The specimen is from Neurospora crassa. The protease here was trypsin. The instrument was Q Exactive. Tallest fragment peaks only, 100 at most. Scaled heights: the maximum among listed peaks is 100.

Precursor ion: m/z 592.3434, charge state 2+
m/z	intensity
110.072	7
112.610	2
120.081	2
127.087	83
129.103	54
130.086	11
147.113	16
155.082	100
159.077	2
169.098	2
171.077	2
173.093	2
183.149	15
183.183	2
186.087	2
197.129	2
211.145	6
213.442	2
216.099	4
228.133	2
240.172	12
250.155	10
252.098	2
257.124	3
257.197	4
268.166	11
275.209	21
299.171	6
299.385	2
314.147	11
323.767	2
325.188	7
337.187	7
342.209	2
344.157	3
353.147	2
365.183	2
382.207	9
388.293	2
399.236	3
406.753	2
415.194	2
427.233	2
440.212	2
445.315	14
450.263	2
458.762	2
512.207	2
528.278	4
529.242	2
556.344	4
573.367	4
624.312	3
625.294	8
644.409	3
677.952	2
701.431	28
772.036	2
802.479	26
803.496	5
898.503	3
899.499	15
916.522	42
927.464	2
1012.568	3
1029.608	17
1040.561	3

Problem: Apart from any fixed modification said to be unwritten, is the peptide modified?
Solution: None to report.

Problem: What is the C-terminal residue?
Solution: Lysine, K.

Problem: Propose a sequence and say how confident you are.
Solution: GPLNTGAQGIKK (high)

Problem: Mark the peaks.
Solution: 127.087 [a2] | 129.103 [y1-H2O] | 130.086 [y1-NH3] | 147.113 [y1] | 155.082 [b2] | 159.077 [int. TG] | 183.149 [int. PL-CO] | 186.087 [int. QG] | 211.145 [int. PL] | 216.099 [int. NT] | 228.133 [int. LN] | 240.172 [a3] | 250.155 [b3-H2O] | 257.124 [int. GAQ] | 257.197 [y2-H2O] | 268.166 [b3] | 275.209 [y2] | 299.171 [int. QGI] | 314.147 [int. GAQG] | 325.188 [int. PLN] | 344.157 [int. NTGA] | 365.183 [b4-NH3] | 382.207 [b4] | 388.293 [y3] | 445.315 [y4] | 458.762 [y9 2+] | 556.344 [y5-NH3] | 573.367 [y5] | 644.409 [y6] | 701.431 [y7] | 802.479 [y8] | 898.503 [y9-H2O] | 899.499 [y9-NH3] | 916.522 [y9] | 1029.608 [y10]

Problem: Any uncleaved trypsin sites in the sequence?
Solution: 1 (after K11).